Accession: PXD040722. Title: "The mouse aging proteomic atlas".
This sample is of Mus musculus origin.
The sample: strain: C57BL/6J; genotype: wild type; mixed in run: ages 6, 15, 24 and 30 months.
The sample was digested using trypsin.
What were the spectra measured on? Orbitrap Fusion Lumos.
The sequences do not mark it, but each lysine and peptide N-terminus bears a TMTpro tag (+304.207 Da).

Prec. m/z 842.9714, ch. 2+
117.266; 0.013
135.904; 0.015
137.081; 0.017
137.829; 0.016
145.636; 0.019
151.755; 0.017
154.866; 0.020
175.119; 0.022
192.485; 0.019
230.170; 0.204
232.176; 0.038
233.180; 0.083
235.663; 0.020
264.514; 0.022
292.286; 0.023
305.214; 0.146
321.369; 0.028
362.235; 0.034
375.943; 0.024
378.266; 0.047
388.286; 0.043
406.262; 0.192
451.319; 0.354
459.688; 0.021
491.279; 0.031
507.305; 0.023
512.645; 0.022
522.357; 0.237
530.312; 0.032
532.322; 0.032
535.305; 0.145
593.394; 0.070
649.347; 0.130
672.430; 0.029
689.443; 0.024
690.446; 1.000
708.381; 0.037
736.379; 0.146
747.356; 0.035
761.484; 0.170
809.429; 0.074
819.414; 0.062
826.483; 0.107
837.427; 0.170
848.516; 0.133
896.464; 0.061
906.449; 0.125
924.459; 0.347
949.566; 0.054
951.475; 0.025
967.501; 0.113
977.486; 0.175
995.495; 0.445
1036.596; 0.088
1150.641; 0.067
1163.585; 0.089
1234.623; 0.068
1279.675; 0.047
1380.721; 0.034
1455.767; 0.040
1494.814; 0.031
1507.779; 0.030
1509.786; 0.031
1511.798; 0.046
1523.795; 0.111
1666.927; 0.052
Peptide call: TENSTSAPAAK (99%)
Formula: C59[13C]14H123N15[15N]4O25
Precursor error: -0.4 ppm
Explained intensity: 77%
Cleavages seen: 10 of 10
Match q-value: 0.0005
Stretches of unproven order: none
Fragment assignments: 451.319 y1, 522.357 y2, 593.394 y3, 690.446 y4, 761.484 y5, 848.516 y6, 949.566 y7, 1036.596 y8, 1150.641 y9, 1279.675 y10, 406.262 b1, 535.305 b2, 649.347 b3, 736.379 b4, 837.427 b5, 924.459 b6, 995.495 b7, 1163.585 b9, 1234.623 b10, 819.414 b5-H2O, 906.449 b6-H2O, 977.486 b7-H2O, 378.266 a1, 507.305 a2, 708.381 a4, 809.429 a5, 896.464 a6, 967.501 a7, 305.214 whole tag